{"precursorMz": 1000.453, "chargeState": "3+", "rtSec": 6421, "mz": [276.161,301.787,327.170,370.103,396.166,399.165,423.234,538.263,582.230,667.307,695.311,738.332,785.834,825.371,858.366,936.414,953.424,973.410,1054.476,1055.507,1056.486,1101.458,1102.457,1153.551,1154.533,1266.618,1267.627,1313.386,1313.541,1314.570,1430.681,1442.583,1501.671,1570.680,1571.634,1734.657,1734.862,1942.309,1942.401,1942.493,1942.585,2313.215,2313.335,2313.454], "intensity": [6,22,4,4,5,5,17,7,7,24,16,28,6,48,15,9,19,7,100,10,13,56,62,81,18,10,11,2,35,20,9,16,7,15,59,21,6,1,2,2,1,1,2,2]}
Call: [Gln->pyro-Glu]-QFHEGLYNEPDWAYLVTQSAEDFTR
Assignment confidence: very high
Mods: cyclisation to pyroglutamate on the N-terminus | Calculated mass: 2998.3410 Da | Bonds covered: 17 of 24 | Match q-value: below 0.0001 | From protein: Zn(2)-C6 fungal-type domain-containing protein (SMACR_06697, A0A8S8ZH49) | Location: 544-568 | Species: Sordaria macrospora
Assigned peaks: 276.161 is y(2) | 396.166 is b(3) | 399.165 is int. PDW | 423.234 is y(3) | 538.263 is y(4) | 582.230 is b(5) | 667.307 is y(5) | 695.311 is b(6) | 738.332 is y(6) | 785.834 is b(13) 2+ | 825.371 is y(7) | 858.366 is b(7) | 936.414 is y(8)-NH3 | 953.424 is y(8) | 1054.476 is y(9) | 1101.458 is b(9) | 1102.457 is b(9) isotope | 1153.551 is y(10) | 1266.618 is y(11) | 1267.627 is y(11) isotope | 1313.541 is b(11) | 1570.680 is b(13)

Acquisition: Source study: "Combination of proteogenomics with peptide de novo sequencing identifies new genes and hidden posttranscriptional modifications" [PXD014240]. The sample material stems from Sordaria macrospora. Sample details: strain: R19027 (wild type); genotype: wild type; genome: PRJNA391581; material: mycelium; time: 7 days; medium: BMM liquid medium; method: trypsin digestion, pH 8. The proteins had been digested by trypsin.